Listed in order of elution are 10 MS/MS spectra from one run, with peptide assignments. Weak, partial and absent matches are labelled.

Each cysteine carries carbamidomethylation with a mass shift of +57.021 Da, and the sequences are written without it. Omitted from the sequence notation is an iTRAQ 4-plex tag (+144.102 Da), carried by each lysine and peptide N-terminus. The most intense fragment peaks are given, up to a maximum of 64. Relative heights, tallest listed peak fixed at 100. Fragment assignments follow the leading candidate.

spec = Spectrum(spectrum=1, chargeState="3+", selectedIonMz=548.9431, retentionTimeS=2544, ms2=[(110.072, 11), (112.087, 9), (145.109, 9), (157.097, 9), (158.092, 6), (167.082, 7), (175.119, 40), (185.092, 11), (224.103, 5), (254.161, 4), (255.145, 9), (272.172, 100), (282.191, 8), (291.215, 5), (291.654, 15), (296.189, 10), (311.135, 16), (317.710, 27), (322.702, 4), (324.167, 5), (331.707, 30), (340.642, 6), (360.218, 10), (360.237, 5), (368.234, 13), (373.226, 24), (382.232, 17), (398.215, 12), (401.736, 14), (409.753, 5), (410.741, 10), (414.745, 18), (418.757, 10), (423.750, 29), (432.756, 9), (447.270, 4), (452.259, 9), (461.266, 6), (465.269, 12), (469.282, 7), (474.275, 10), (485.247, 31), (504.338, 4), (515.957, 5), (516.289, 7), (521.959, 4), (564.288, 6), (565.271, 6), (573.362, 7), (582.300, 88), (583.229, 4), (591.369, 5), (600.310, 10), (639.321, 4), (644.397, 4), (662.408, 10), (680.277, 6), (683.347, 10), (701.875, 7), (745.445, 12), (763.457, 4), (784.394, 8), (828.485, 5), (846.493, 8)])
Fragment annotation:
175.119: y(1)
272.172: y(2)
583.229: y(5)
680.277: y(6)
340.642: y(6)++
504.338: b(2)
591.369: b(3)
296.189: b(3)++
662.408: b(4)
331.707: b(4)++
763.457: b(5)
382.232: b(5)++
432.756: b(6)++
158.092: y(1)-NH3
254.161: y(2)-H2O
255.145: y(2)-NH3
398.215: y(4)-H3PO4
485.247: y(5)-H3PO4
582.300: y(6)-H3PO4
291.654: y(6)-H3PO4++
683.347: y(7)-H3PO4
784.394: y(8)-H3PO4
573.362: b(3)-H2O
644.397: b(4)-H2O
322.702: b(4)-H2O++
745.445: b(5)-H2O
373.226: b(5)-H2O++
846.493: b(6)-H2O
423.750: b(6)-H2O++
474.275: b(7)-H2O++
516.289: p-H3PO4+++
157.097: int. PS-CO
167.082: int. PS-H2O
185.092: int. PS
360.237: int. KS
112.087: imm(R-NH3)
145.109: tag ion
Proposed peptide: SKSATTTPSGS(ph)PR [secure]

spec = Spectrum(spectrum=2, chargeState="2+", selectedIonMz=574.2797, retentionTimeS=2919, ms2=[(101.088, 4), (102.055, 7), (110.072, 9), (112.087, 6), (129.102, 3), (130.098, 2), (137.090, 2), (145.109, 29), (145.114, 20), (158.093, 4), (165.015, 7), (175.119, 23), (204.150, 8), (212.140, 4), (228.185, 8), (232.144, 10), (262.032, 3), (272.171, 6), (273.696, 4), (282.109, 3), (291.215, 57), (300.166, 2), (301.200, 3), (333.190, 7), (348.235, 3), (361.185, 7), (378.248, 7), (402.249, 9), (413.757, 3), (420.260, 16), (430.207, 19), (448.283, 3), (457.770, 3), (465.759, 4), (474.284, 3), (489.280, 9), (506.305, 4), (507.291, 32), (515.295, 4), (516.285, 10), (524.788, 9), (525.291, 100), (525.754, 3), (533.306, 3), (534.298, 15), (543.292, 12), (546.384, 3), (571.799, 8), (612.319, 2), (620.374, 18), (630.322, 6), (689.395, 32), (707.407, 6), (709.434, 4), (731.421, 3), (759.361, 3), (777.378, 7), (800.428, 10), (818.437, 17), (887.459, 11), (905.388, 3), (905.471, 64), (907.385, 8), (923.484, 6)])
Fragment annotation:
291.215: y(1)
420.260: y(2)
507.291: y(3)
620.374: y(4)
232.144: b(1)
361.185: b(2)
402.249: y(2)-H2O
489.280: y(3)-H2O
689.395: y(5)-H3PO4
818.437: y(6)-H3PO4
430.207: b(3)-H3PO4
543.292: b(4)-H3PO4
630.322: b(5)-H3PO4
759.361: b(6)-H3PO4
333.190: a(2)
525.291: p-H3PO4++
102.055: imm(E)
145.109: tag ion
Proposed peptide: SES(ph)LSEK [secure]

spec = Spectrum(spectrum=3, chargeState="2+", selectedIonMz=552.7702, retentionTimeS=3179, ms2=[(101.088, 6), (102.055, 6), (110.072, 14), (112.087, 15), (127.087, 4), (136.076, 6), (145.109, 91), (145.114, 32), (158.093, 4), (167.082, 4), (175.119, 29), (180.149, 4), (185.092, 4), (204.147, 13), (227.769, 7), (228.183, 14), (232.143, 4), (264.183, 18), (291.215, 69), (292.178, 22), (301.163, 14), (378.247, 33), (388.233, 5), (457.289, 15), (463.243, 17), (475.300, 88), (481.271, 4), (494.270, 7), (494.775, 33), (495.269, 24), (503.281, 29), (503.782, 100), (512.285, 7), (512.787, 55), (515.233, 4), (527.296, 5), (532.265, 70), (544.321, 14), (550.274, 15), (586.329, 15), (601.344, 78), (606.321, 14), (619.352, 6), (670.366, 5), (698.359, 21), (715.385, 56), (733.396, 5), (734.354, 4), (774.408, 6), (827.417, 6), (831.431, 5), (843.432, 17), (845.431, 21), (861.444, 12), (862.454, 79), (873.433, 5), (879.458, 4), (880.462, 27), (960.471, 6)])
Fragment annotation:
291.215: y(1)
378.247: y(2)
475.300: y(3)
292.178: b(1)
463.243: b(3)
457.289: y(3)-H2O
544.321: y(4)-H3PO4
601.344: y(5)-H3PO4
715.385: y(6)-H3PO4
532.265: b(4)-H3PO4
264.183: a(1)
503.782: p-H3PO4++
167.082: int. PS-H2O
185.092: int. PS
145.109: tag ion
Proposed peptide: FNGS(ph)PSK [secure]

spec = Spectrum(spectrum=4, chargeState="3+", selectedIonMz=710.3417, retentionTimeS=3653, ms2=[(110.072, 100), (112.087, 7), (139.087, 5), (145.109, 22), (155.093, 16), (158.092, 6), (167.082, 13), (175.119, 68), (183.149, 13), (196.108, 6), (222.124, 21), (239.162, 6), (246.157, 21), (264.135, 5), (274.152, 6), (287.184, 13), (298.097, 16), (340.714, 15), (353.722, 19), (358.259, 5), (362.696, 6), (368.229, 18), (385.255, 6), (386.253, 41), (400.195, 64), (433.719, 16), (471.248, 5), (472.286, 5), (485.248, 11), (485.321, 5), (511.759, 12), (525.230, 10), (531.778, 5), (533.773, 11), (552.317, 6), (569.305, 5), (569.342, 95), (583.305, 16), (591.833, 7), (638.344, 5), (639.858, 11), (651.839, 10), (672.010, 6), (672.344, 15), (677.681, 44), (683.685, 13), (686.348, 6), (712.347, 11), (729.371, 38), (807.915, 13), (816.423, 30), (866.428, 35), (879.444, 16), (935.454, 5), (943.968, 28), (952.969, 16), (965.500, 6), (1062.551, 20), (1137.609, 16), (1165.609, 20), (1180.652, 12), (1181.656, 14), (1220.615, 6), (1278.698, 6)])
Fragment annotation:
175.119: y(1)
385.255: y(3)
472.286: y(4)
569.342: y(5)
729.371: y(6)
866.428: y(7)
433.719: y(7)++
965.500: y(8)
1062.551: y(9)
531.778: y(9)++
1220.615: y(11)
816.423: y(15)++
274.152: b(1)
158.092: y(1)-NH3
368.229: y(3)-NH3
552.317: y(5)-NH3
712.347: y(6)-NH3
807.915: y(15)-NH3++
879.444: y(17)-H3PO4++
400.195: b(3)-H3PO4
362.696: b(6)-H3PO4++
485.248: b(9)-H3PO4++
525.230: b(9)-H2O++
533.773: b(10)-H3PO4++
1165.609: b(11)-H3PO4
583.305: b(11)-H3PO4++
651.839: b(12)-H3PO4++
246.157: a(1)
677.681: p-H3PO4+++
298.097: int. HC
110.072: imm(H)
112.087: imm(R-NH3)
145.109: tag ion
Proposed peptide: EGS(ph)PARSGTPVHCPSPIR [secure]

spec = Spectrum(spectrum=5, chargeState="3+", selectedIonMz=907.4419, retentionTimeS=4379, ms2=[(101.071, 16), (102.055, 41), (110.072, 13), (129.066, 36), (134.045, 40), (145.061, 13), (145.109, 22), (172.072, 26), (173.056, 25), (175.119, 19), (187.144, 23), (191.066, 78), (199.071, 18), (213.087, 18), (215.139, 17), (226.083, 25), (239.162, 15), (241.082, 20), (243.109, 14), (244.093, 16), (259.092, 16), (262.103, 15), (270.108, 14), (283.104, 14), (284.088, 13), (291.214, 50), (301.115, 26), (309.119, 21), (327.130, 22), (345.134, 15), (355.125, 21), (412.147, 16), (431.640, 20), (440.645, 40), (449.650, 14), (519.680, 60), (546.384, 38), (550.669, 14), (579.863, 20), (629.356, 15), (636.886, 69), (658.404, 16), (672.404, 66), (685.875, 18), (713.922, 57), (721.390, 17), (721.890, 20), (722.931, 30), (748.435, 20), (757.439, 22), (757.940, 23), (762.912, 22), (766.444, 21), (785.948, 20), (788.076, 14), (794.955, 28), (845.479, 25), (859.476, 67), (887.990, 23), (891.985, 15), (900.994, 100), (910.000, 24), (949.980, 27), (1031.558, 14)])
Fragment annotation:
134.045: y(1)
191.066: y(2)
262.103: y(3)
685.875: b(8)++
721.390: b(9)++
173.056: y(2)-H2O
244.093: y(3)-H2O
301.115: y(4)-H2O
579.863: b(7)-H3PO4++
636.886: b(8)-H3PO4++
672.404: b(9)-H3PO4++
722.931: b(10)-H3PO4++
762.912: b(10)-H2O++
766.444: b(11)-H3PO4++
794.955: b(12)-H3PO4++
859.476: b(13)-H3PO4++
910.000: b(14)-H3PO4++
949.980: b(14)-H2O++
243.109: int. NGA
102.055: imm(E)
145.109: tag ion
721.890: b(9)++ M+1
Proposed peptide: KASKT(ph)VENATSGETLEENGAGD [uncertain]; else KAS(ph)KTVENATSGETLEENGAGD [uncertain]

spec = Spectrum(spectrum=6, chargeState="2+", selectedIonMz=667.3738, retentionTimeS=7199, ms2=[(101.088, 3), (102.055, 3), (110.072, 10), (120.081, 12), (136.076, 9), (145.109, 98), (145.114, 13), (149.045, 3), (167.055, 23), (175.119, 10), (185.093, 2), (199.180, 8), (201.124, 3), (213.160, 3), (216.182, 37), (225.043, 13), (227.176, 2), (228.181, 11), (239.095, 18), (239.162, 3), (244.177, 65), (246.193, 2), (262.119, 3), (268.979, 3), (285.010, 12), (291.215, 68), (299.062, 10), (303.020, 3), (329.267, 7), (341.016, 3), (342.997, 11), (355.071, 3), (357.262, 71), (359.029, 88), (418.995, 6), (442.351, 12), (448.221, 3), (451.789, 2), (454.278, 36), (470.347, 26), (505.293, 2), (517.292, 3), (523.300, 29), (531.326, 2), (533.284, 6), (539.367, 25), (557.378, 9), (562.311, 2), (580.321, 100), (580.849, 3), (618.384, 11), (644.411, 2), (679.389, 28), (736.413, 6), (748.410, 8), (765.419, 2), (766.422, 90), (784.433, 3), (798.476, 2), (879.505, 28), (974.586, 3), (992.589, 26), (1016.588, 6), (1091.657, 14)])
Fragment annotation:
291.215: y(1)
454.278: y(2)
244.177: b(1)
357.262: b(2)
470.347: b(3)
557.378: b(4)
523.300: y(3)-H3PO4
580.321: y(4)-H3PO4
679.389: y(5)-H3PO4
766.422: y(6)-H3PO4
879.505: y(7)-H3PO4
992.589: y(8)-H3PO4
539.367: b(4)-H2O
216.182: a(1)
329.267: a(2)
442.351: a(3)
618.384: p-H3PO4++
199.180: int. LI-CO
201.124: int. IS
227.176: int. LI
136.076: imm(Y)
145.109: tag ion
Proposed peptide: VLISVGS(ph)YK [secure]

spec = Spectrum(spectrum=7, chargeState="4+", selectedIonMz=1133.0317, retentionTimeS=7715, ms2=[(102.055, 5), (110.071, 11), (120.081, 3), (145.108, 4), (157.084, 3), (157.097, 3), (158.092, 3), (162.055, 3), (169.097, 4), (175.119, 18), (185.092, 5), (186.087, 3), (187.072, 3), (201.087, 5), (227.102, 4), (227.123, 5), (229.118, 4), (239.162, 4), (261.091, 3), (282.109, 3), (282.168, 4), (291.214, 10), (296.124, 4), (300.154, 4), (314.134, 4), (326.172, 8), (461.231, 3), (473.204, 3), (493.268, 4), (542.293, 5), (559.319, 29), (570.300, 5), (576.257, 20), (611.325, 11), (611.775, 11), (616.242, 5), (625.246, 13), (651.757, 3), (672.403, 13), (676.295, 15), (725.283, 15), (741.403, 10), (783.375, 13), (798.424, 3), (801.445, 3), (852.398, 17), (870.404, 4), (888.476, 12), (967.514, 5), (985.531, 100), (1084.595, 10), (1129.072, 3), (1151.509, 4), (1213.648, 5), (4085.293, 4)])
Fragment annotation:
175.119: y(1)
559.319: y(5)
672.403: y(6)
801.445: y(7)
888.476: y(8)
985.531: y(9)
493.268: y(9)++
1084.595: y(10)
1213.648: y(11)
282.168: b(1)
611.325: b(4)
783.375: b(6)
870.404: b(7)
625.246: b(10)++
725.283: b(12)++
158.092: y(1)-NH3
542.293: y(5)-NH3
967.514: y(9)-H2O
852.398: b(7)-H2O
1151.509: b(10)-H3PO4
576.257: b(10)-H3PO4++
616.242: b(10)-H2O++
611.775: b(11)-H3PO4++
651.757: b(11)-H2O++
676.295: b(12)-H3PO4++
157.097: int. SP-CO
169.097: int. PA
185.092: int. SP
186.087: int. GQ
187.072: int. EG
201.087: int. AE
227.102: int. PE
229.118: int. EV
261.091: int. ME
296.124: int. PSE-H2O
300.154: int. LEG
314.134: int. PSE
326.172: int. PEV
741.403: int. PAGQDK
102.055: imm(E)
110.071: imm(H)
145.108: tag ion
Proposed peptide: HSLEGDSPS(ph)DAEVEAGPAGQDKPEVMENAEVPSELPSSLR [favoured]; else HSLEGDS(ph)PSDAEVEAGPAGQDKPEVMENAEVPSELPSSLR [outside chance]

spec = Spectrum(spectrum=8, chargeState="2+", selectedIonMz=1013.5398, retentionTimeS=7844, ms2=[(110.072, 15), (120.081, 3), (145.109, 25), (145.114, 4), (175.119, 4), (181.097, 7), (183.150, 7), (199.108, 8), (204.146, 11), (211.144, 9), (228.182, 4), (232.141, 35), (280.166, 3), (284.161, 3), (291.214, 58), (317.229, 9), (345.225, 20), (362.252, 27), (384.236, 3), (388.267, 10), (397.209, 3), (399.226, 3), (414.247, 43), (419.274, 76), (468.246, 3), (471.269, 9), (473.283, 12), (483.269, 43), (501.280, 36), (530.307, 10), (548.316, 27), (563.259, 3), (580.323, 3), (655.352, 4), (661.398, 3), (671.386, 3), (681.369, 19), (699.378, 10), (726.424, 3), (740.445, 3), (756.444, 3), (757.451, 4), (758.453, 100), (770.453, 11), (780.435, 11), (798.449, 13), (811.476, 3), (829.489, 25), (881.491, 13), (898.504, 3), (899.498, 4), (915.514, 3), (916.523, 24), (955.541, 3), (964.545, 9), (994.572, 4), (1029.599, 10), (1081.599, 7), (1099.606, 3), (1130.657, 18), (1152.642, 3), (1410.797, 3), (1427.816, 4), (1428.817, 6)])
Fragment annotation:
291.214: y(1)
362.252: y(2)
419.274: y(3)
548.316: y(4)
661.398: y(5)
758.453: y(6)
829.489: y(7)
916.523: y(8)
1029.599: y(9)
1130.657: y(10)
1427.816: y(13)
232.141: b(1)
345.225: b(2)
530.307: y(4)-H2O
740.445: y(6)-H2O
811.476: y(7)-H2O
898.504: y(8)-H2O
1410.797: y(13)-NH3
414.247: b(3)-H3PO4
501.280: b(4)-H3PO4
699.378: b(6)-H3PO4
798.449: b(7)-H3PO4
899.498: b(8)-H3PO4
1099.606: b(10)-H3PO4
204.146: a(1)
317.229: a(2)
964.545: p-H3PO4++
181.097: int. PT-H2O
183.150: int. PL-CO
199.108: int. PT
211.144: int. PL
397.209: int. PLEG
399.226: int. PTVT
468.246: int. PLEGA
145.109: tag ion
1428.817: y(13) M+1
Proposed peptide: SLS(ph)SPTVTLSAPLEGAK [favoured]; else SLSS(ph)PTVTLSAPLEGAK [outside chance]

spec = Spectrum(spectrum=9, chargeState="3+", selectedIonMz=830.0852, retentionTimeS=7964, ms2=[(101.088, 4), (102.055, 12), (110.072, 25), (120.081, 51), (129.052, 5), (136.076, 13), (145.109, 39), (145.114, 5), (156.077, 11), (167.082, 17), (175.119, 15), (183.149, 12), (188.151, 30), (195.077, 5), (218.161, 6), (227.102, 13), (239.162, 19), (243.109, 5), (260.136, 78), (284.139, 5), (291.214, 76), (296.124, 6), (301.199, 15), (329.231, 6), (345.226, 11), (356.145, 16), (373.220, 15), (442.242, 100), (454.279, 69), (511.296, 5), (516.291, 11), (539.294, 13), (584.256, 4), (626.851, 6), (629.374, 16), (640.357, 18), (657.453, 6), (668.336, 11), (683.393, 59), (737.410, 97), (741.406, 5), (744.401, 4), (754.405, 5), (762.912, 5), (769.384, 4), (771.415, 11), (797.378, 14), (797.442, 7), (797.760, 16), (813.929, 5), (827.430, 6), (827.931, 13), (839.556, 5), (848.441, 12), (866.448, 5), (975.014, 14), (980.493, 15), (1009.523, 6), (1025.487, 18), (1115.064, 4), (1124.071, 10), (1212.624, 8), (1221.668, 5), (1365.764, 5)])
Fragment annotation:
291.214: y(1)
454.279: y(2)
640.357: y(3)
737.410: y(4)
866.448: y(5)
980.493: y(6)
626.851: y(7)++
1365.764: y(8)
683.393: y(8)++
797.442: y(10)++
975.014: y(13)++
1115.064: y(15)++
260.136: b(1)
373.220: b(2)
848.441: y(5)-H2O
1009.523: y(14)-H3PO4++
442.242: b(3)-H3PO4
539.294: b(4)-H3PO4
668.336: b(5)-H3PO4
797.378: b(6)-H3PO4
1025.487: b(8)-H3PO4
762.912: b(11)-H3PO4++
827.430: b(12)-H3PO4++
345.226: a(2)
227.102: int. PE
284.139: int. PW
356.145: int. PEE
516.291: int. KNE
584.256: int. PEEID
629.374: int. LKNE
102.055: imm(E)
136.076: imm(Y)
145.109: tag ion
Proposed peptide: DIS(ph)PEEIDLKNEPWYK [secure]

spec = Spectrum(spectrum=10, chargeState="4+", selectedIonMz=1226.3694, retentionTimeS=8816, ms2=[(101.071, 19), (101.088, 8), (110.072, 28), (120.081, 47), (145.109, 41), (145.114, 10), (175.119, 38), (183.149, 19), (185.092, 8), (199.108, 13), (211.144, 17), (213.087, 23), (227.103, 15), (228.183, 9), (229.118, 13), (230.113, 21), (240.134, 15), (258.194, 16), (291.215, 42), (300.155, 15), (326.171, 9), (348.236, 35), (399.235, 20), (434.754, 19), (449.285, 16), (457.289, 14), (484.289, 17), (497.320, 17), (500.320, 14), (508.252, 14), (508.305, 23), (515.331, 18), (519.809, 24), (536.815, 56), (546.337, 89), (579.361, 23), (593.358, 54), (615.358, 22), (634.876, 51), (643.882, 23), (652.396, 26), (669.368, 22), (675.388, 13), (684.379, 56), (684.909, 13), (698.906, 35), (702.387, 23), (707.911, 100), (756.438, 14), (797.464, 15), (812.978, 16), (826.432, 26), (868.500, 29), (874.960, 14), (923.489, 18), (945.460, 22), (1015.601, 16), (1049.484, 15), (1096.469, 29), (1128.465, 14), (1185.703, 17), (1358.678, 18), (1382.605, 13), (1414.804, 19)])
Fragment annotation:
291.215: y(1)
348.236: y(2)
449.285: y(3)
546.337: y(4)
258.194: b(1)
500.320: b(3)
1015.601: b(6)
508.305: b(6)++
536.815: b(7)++
1185.703: b(8)
593.358: b(8)++
643.882: b(9)++
1414.804: b(10)
707.911: b(10)++
756.438: b(11)++
812.978: b(12)++
797.464: b(18)+++
615.358: y(5)-H3PO4
702.387: y(6)-H3PO4
634.876: b(9)-H2O++
698.906: b(10)-H2O++
183.149: int. PL-CO
185.092: int. SP
199.108: int. PT
211.144: int. PL
213.087: int. PD
229.118: int. ID
230.113: int. TQ
300.155: int. EGI
326.171: int. LPD
457.289: int. SPK
497.320: int. LEK-H2O
515.331: int. LEK
669.368: int. PDSPK
101.071: imm(Q)
120.081: imm(F)
145.109: tag ion
Proposed peptide: LLEKNEGITQPLPDSPKPMGTDQAIDALSSDFTCSS(ph)PTGK [probable]

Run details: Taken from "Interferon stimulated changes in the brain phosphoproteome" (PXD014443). The analysed material came from Mus musculus. The sample: material: primary astrocytes; extract: singly phosphorylated peptides; fraction: 2. Enzymatic digestion was performed using trypsin. Instrument used: Q Exactive.